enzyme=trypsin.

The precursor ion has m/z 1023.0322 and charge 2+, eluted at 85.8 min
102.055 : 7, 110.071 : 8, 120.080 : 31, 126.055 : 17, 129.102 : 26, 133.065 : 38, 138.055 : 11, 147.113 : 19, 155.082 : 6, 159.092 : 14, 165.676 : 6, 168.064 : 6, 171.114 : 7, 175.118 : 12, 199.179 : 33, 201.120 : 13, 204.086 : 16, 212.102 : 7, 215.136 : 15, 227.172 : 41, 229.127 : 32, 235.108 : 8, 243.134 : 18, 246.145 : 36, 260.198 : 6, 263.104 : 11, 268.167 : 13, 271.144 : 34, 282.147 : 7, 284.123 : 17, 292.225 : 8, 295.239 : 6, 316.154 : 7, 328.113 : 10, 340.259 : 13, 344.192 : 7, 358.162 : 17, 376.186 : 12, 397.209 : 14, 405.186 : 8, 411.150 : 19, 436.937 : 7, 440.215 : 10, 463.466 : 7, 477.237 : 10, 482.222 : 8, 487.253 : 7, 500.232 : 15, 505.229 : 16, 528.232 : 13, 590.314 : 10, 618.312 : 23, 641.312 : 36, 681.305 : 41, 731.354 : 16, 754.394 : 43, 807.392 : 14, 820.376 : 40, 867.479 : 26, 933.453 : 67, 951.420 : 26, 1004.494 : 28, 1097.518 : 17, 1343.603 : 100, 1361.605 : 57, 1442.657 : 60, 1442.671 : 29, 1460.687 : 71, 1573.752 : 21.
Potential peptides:
1. IEDFLSDLPDDTVLLLLN (prob. 99%)
Molecular formula: C93H149N19O32
Mass error: -5.7 ppm
Termini: one end was not made by the enzyme
Interpreted peaks:
b12-H2O	1343.603
b13	1460.687
b8	933.453
b12	1361.605
b7	820.376
internal PDDTVL	641.312
y2	246.145
imm. F	120.080
b13-H2O	1442.671
b5	618.312
b14	1573.752
b2	243.134
b3	358.162
b4	505.229
a2	215.136
internal LLL	340.259
internal PDDTV	528.232
internal DFL	376.186
internal PDD	328.113
a5	590.314
a4	477.237
imm. E	102.055